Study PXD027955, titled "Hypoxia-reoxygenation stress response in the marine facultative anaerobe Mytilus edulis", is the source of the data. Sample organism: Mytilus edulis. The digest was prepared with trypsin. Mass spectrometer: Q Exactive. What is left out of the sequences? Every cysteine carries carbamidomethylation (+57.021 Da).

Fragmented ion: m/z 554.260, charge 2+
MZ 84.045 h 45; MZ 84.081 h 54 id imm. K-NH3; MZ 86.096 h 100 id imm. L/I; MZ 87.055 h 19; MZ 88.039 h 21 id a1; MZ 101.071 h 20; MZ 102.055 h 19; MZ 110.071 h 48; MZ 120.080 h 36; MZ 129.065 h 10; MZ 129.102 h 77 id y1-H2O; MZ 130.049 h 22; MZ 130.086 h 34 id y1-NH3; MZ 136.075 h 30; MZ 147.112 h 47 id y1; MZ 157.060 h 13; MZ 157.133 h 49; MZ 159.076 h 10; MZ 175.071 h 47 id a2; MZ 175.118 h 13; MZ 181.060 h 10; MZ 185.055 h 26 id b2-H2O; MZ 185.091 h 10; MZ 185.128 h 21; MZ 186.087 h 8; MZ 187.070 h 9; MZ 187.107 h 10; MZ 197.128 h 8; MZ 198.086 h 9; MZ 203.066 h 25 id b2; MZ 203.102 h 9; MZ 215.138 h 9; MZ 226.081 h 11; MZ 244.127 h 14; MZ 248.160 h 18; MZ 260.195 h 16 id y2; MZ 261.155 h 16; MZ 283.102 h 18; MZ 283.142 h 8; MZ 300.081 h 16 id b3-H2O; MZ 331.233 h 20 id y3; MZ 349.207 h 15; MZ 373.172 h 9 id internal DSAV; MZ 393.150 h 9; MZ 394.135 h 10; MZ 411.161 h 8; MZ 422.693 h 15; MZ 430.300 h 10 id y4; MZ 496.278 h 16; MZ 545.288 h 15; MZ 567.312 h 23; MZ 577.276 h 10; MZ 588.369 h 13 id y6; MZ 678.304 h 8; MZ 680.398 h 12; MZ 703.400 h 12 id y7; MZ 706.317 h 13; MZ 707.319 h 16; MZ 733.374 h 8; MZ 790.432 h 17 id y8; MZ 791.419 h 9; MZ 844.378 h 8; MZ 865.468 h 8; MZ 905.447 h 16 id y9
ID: DSDSDSAVALK
ID confidence: confident, 99%
Molecular formula: C44H74N12O21
Backbone bonds with an ion: 8 of 10
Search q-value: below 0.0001
From protein: DOCK9_10_11 (MEDL_69289, A0A8S3VSX7)
Residues: 638-648
Order not fixed by the main ion series: D1-S2, S6-A7